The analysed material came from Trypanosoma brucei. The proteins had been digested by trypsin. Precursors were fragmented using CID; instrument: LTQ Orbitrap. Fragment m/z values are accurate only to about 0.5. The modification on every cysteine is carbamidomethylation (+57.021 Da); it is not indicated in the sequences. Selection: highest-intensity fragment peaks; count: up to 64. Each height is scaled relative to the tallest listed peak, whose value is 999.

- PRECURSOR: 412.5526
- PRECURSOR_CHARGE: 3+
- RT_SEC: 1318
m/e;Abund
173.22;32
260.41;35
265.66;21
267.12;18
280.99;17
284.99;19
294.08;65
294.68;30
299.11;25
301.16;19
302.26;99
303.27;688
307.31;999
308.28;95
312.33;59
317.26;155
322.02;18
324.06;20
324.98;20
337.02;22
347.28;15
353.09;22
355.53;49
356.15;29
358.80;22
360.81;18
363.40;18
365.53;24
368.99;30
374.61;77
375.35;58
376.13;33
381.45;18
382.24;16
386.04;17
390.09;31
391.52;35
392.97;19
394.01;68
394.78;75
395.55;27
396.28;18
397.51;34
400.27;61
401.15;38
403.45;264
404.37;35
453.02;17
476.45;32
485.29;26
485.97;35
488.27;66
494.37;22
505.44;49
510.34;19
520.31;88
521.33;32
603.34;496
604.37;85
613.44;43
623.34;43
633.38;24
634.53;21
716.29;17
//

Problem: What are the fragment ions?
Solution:
488.27  y4
603.34  y5
302.26  y5++
358.80  y6++
520.31  b4
633.38  b5
317.26  b5++
521.33  b4 iso1
604.37  y5 iso1

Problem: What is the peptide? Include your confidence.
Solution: FRDTIDNNLK, probable

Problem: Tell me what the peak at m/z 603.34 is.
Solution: m/z 603.34, ion y5, the last 5 residues (DNNLK), charge 1+.